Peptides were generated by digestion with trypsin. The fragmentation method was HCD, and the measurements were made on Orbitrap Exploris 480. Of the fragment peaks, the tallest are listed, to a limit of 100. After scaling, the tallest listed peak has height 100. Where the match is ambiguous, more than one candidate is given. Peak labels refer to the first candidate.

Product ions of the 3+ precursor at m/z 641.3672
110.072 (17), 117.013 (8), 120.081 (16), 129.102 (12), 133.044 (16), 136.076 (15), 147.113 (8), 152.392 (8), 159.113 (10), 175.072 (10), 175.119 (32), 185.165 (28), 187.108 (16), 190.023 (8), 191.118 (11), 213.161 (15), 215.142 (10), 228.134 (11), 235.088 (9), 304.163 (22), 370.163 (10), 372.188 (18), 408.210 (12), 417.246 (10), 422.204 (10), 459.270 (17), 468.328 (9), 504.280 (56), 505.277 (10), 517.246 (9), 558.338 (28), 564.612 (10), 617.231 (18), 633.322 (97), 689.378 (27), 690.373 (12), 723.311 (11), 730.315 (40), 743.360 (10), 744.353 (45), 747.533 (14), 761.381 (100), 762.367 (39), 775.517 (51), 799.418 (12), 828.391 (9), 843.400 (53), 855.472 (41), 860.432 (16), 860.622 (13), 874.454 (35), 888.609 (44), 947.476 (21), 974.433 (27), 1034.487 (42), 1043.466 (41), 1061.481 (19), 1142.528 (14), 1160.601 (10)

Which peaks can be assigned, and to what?
133.044: immonium C(cam)
175.119: y1+
185.165: a2+
213.161: b2+
459.270: y4+
468.328: b4+
558.338: y5+
689.378: y6+
775.517: b7+
855.472: y15++
874.454: y8+
888.609: b8+
1034.487: y9+

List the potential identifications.
#1 LVVRPPIIC[Carbamidomethyl]GQMVNLGR (prob. 0.99)

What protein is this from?
Dedicator of cytokinesis protein 6 (Dock6, Q8VDR9), residues 784 to 800 (not unique: other genes encoding it, 1).